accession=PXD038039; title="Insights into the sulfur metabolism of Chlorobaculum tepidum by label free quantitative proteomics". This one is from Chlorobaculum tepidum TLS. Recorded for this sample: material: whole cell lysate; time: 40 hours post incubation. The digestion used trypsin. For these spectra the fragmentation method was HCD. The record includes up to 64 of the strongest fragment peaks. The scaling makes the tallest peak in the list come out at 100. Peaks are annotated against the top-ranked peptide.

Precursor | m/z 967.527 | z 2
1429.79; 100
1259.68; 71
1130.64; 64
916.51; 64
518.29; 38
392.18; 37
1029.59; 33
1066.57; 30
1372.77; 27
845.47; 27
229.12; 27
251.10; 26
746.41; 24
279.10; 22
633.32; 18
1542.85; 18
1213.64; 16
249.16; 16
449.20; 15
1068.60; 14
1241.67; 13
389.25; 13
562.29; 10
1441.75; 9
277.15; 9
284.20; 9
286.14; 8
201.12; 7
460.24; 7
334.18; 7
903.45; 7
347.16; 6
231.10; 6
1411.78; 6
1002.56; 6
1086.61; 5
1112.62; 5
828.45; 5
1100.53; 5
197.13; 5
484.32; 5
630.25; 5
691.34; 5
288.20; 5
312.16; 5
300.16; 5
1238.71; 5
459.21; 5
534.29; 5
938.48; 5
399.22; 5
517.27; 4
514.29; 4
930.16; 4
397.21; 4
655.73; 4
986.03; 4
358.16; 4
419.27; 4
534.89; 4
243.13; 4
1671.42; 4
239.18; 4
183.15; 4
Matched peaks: {"288.20": "y2 +LR", "389.25": "y3 +T", "518.29": "y4 +E", "633.32": "y5 +D", "746.41": "y6 +I", "845.47": "y7 +V", "916.51": "y8 +A", "1029.59": "y9 +L", "1130.64": "y10 +T", "1259.68": "y11 +E", "1372.77": "y12 +L", "1429.79": "y13 +G", "229.12": "b2 +ID", "392.18": "b3 +Y", "562.29": "b5 +LG", "828.45": "y7-NH3", "1112.62": "y10-H2O", "1241.67": "y11-H2O", "1411.78": "y13-H2O", "201.12": "a2", "534.29": "a5", "231.10": "int(ET)", "243.13": "int(LE)", "249.16": "int(YL-CO)", "251.10": "int(DY-CO)", "277.15": "int(YL)", "279.10": "int(DY)", "284.20": "int(LGL)", "300.16": "int(GLE)", "334.18": "int(YLG)", "358.16": "int(IDE)", "399.22": "int(AVID)", "449.20": "int(DYLG)", "459.21": "int(IDET)"}
Sequences that fit:
#1 IDYLGLETLAVIDETLR (0.99)
Modifications: none; Formula: C87H144N20O29; Intensity explained: 78%; Bonds covered: 14 of 16; Measured neutral mass: 1933.039 Da